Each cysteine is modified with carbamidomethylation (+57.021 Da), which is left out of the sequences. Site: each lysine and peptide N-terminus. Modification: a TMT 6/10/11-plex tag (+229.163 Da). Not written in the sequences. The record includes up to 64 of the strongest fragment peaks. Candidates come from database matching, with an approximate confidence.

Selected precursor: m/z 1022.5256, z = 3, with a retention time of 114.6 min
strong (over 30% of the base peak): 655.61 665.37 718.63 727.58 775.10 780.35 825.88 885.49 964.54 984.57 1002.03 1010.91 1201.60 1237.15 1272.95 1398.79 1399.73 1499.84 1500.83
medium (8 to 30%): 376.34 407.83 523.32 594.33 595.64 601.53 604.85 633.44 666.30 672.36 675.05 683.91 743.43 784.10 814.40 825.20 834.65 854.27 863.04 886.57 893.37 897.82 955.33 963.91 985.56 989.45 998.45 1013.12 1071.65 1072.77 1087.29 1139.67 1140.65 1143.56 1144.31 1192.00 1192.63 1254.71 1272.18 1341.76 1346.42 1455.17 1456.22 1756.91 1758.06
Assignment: TQAAAAAAVSHTGSLTGSDDMLDAAFK - very strong, 99%
PTMs: only the fixed ones
Formula: C125[13C]8H215N33[15N]2O45S
Matched intensity: 66%
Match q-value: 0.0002
Order not shown by the fragments: T1-A4, D20-M21
What each peak is: y(1) +K (376.34), y(2) +F (523.32), y(3) +A (594.33), y(4) +A (665.37), y(5) +D (780.35), y(6) +L (893.37), y(8) +DM (1139.67), y(9) +D (1254.71), y(10) +S (1341.76), y(11) +G (1398.79), y(12) +T (1499.84), y(15) +GSL (1756.91), y(17)^2 +HT (998.45), b(4) (601.53), b(5) +A (672.36), b(6) +A (743.43), b(7) +A (814.40), b(8) +A (885.49), b(9) +V (984.57), b(10) +S (1071.65), b(11)^2 +H (604.85), b(12)^2 +T (655.61), b(13)^2 +G (683.91), b(14)^2 +S (727.58), b(15)^2 +L (784.10), b(16)^2 +T (834.65), b(17)^2 +G (863.04), b(19)^2 +SD (963.91), b(21)^2 +DM (1087.29), b(22)^2 +L (1143.56), b(25)^2 +DAA (1272.18), b(13)-H2O^2 (675.05), b(14)-H2O^2 (718.63), y(21)^3 or b(15)-H2O^2 (775.10), b(19)-H2O^2 or b(19)-NH3^2 (955.33), y(4) iso1 (666.30), b(8) iso1 (886.57), b(9) iso1 (985.56), b(10) iso1 (1072.77), y(8) iso1 (1140.65), y(11) iso1 (1399.73), y(12) iso1 (1500.83), y(15) iso1 (1758.06)

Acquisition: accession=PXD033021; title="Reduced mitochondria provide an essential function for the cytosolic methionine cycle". Material from Paratrimastix pyriformis was analysed. Conditions of this sample: material: cells; tmt channels: differential centrifugation subcellular fractions (LOPIT). The digest was prepared with trypsin. Tandem mass spectra were obtained on Orbitrap Fusion by means of CID fragmentation. Expect fragment mass errors of up to 0.5 m/z.